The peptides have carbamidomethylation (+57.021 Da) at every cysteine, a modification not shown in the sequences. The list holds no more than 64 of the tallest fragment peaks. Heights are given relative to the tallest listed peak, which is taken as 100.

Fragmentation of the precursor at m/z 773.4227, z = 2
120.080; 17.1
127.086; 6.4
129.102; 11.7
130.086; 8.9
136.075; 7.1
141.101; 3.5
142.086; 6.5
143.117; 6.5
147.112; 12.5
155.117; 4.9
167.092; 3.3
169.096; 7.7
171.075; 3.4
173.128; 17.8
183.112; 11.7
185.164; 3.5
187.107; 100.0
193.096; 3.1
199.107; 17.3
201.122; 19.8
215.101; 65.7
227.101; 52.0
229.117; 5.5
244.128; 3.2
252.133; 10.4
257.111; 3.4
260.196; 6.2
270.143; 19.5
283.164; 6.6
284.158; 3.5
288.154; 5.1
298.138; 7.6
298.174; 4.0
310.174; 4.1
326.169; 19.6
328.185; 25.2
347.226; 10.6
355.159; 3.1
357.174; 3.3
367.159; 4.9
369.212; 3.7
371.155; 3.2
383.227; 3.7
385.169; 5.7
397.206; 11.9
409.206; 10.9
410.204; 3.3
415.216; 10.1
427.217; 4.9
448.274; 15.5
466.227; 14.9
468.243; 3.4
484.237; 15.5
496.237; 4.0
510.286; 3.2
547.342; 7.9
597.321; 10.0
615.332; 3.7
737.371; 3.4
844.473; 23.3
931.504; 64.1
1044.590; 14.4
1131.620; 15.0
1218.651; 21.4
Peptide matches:
  DVLSSISAPEVTSLK 99%
Formula: C67H116N16O25
Cleavages seen: 11 of 14
Neutral mass: 1544.831 Da
Fragment matches:
120.080; 17.1 ?
127.086; 6.4 ?
129.102; 11.7 y1-H2O+
130.086; 8.9 y1-NH3+
136.075; 7.1 ?
141.101; 3.5 AP-CO internal
142.086; 6.5 ?
143.117; 6.5 ?
147.112; 12.5 y1+
155.117; 4.9 ?
167.092; 3.3 ?
169.096; 7.7 AP internal
171.075; 3.4 ?
173.128; 17.8 LS-CO internal
183.112; 11.7 LS-H2O internal
185.164; 3.5 ?
187.107; 100.0 a2+
193.096; 3.1 ?
199.107; 17.3 PE-CO internal
201.122; 19.8 LS internal
215.101; 65.7 b2+
227.101; 52.0 PE internal
229.117; 5.5 EV internal
244.128; 3.2 ?
252.133; 10.4 ?
257.111; 3.4 ?
260.196; 6.2 y2+
270.143; 19.5 LSS-H2O internal
283.164; 6.6 ?
284.158; 3.5 ?
288.154; 5.1 LSS internal
298.138; 7.6 APE internal
298.174; 4.0 ?
310.174; 4.1 b3-H2O+
326.169; 19.6 PEV internal
328.185; 25.2 b3+
347.226; 10.6 y3+
355.159; 3.1 ?
357.174; 3.3 ?
367.159; 4.9 ?
369.212; 3.7 ISAP internal
371.155; 3.2 ?
383.227; 3.7 ?
385.169; 5.7 SAPE internal
397.206; 11.9 b4-H2O+
409.206; 10.9 ?
410.204; 3.3 ?
415.216; 10.1 b4+
427.217; 4.9 PEVT internal
448.274; 15.5 y4+
466.227; 14.9 ?
468.243; 3.4 ?
484.237; 15.5 b5-H2O+
496.237; 4.0 ?
510.286; 3.2 ?
547.342; 7.9 y5+
597.321; 10.0 b6-H2O+
615.332; 3.7 b6+
737.371; 3.4 ?
844.473; 23.3 y8+
931.504; 64.1 y9+
1044.590; 14.4 y10+
1131.620; 15.0 y11+
1218.651; 21.4 y12+

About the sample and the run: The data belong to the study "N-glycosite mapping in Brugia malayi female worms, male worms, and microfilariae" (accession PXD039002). Source organism: Brugia malayi. Recorded for this sample: material: microfilariae; time: microfilariae; treatment: PNGase F deglycosylation in 18O water; extract: total tryptic peptides (no enrichment). Protein cleavage by trypsin. Acquisition: HCD on Q Exactive.